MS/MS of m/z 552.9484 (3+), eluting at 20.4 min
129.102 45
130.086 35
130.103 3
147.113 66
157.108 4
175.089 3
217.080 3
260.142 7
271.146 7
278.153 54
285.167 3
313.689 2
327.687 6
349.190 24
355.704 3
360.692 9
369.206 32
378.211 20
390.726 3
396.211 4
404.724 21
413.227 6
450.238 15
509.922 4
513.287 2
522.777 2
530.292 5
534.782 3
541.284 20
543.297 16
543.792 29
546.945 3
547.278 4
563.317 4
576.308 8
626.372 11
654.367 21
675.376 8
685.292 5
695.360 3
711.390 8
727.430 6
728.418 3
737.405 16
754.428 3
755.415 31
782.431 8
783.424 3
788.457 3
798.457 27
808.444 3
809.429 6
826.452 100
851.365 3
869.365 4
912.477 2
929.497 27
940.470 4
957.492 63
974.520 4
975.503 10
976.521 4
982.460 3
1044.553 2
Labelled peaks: 147.113: y1 +K, 576.308: y5, 675.376: y6 +V, 788.457: y7 +L, 530.292: y10^2 +SPS, 685.292: b7, 869.365: b9 +PS, 982.460: b10 +L, 129.102: y1-H2O, 130.086: y1-NH3, 851.365: b9-H2O, 546.945: prec-H2O^3, 547.278: prec-NH3^3
Putative peptide: (-17.03)-QGSGRESPSLVSREGK
Conf.: good
Runners-up: -
PTMs: cyclisation to pyroglutamate on the N-terminus
Elemental formula: C67H113N23O26
Monoisotopic mass: 1655.8227 Da
Bond coverage: 6 of 15
Species: Mus musculus

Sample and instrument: The sample derives from Mus musculus. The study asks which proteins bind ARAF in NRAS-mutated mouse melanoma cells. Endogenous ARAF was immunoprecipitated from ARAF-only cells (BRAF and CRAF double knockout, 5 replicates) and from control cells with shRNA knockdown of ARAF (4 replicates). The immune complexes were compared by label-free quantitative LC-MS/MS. Sample details: strain: NRAS-mutated mouse melanoma cells; material: cultured melanoma cells; medium: HAM F-12 with 10% fetal bovine serum; extract: anti-ARAF immunoprecipitation, on-bead tryptic digest. Enzyme used for proteolysis: trypsin. Mass spectrometer: Q Exactive HF-X. Fragmentation method: HCD.